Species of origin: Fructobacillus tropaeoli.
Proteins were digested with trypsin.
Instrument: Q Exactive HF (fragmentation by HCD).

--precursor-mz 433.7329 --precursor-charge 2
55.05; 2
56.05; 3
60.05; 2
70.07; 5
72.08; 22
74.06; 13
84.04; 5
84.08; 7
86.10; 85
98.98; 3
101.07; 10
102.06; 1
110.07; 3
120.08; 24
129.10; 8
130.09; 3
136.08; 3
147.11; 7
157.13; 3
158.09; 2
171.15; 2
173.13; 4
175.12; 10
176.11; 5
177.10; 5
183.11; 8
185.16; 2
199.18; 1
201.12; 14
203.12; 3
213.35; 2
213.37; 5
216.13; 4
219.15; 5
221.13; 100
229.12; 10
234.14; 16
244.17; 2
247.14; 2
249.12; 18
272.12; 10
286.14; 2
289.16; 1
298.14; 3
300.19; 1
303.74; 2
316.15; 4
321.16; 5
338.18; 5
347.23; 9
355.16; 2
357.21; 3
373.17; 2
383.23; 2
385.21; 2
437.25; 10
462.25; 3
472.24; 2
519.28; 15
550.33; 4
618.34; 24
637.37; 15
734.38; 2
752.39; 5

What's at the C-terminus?
Lysine, i.e. K.

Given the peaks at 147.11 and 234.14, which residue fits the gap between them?
Subtraction gives 87.03, which matches the residue mass of serine (S) (87.03).

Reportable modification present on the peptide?
No modification to report.

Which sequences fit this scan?
TFVGDLSK
Estimated probability: 0.99

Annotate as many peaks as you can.
a2 = 221.13, L/I immonium = 86.10, y6 = 618.34, F immonium = 120.08, V immonium = 72.08, b2 = 249.12, y2 = 234.14, y5 = 519.28, LS internal = 201.12, a1 = 74.06, VGD internal = 272.12, DL internal = 229.12, y3 = 347.23, LS-H2O internal = 183.11, y1-H2O = 129.10, K-NH3 immonium = 84.08, y1 = 147.11, FV-CO internal = 219.15, y2-H2O = 216.13, LS-CO internal = 173.13, DLS internal = 316.15, DLS-H2O internal = 298.14, y1-NH3 = 130.09, y4 = 462.25, GDL internal = 286.14, GDLS internal = 373.17, VGDL internal = 385.21, FV internal = 247.14, S immonium = 60.05

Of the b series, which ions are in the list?
b2.

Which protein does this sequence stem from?
Aminopeptidase (R53137_KAKDMLNK_01322, A0ABM9MZI2), residues 610 to 617; it is shared, with other genes numbering 1.